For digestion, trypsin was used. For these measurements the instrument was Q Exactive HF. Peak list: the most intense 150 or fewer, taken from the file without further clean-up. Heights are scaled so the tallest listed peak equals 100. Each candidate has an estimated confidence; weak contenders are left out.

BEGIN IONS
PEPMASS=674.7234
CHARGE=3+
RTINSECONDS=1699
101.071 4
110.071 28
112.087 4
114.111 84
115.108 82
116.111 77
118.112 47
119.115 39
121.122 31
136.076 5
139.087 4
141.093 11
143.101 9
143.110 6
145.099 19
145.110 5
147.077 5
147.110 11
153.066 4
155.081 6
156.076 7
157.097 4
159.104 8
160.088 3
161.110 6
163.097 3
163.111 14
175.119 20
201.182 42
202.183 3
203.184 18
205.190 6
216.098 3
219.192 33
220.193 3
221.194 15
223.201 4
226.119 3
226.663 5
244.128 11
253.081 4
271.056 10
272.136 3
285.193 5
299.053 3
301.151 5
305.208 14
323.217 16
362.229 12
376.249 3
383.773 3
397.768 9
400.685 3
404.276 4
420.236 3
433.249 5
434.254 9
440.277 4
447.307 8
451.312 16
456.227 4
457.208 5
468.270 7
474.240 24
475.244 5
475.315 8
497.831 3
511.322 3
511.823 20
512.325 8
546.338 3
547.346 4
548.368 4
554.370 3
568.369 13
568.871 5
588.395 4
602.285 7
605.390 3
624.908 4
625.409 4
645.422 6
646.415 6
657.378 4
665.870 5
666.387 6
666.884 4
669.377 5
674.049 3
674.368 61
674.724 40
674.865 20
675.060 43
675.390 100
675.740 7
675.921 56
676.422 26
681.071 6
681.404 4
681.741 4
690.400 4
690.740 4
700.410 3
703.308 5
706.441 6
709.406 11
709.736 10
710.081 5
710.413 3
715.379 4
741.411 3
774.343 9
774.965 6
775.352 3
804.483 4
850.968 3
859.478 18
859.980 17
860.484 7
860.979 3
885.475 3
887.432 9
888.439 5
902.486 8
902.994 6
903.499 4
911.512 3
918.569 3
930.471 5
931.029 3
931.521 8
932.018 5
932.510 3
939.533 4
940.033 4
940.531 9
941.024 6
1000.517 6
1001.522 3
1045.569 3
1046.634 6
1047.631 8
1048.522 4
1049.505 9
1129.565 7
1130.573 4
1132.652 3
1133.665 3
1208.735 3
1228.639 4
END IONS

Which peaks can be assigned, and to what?
101.071 = imm. Q; 112.087 = imm. R-NH3; 114.111 = tag reporter; 115.108 = tag reporter; 116.111 = tag reporter; 118.112 = tag reporter; 119.115 = tag reporter; 121.122 = tag reporter; 175.119 = y1; 272.136 = y2-NH3; 362.229 = b1; 397.768 = b2²⁺; 447.307 = b3²⁺; 457.208 = y4-NH3; 474.240 = y4; 475.244 = y4 isotope; 511.823 = b4²⁺; 512.325 = b4²⁺ isotope; 568.369 = b5²⁺; 568.871 = b5²⁺ isotope; 624.908 = b6²⁺; 625.409 = b6²⁺ isotope; 674.724 = precursor³⁺; 675.060 = precursor³⁺ isotope; 675.390 = precursor³⁺ 2nd isotope; 703.308 = y6; 774.343 = y7; 774.965 = b9²⁺; 775.352 = y7 isotope; 887.432 = y8; 888.439 = y8 isotope; 1000.517 = y9; 1001.522 = y9 isotope; 1129.565 = y10; 1130.573 = y10 isotope; 1228.639 = y11

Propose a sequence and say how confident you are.
(+304.21)-GK(+304.21)VEIIANDQGNR (confidence 99%)

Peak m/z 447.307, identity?
The signal at m/z 447.307 corresponds to b3²⁺, namely the first 3 residues (GKV), charge 2+.

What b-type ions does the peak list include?
b1, b2, b3, b4, b5, b6 and b9.

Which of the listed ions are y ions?
y1, y4, y6, y7, y8, y9, y10 and y11.

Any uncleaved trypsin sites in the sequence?
Number missed: 1, directly after K2.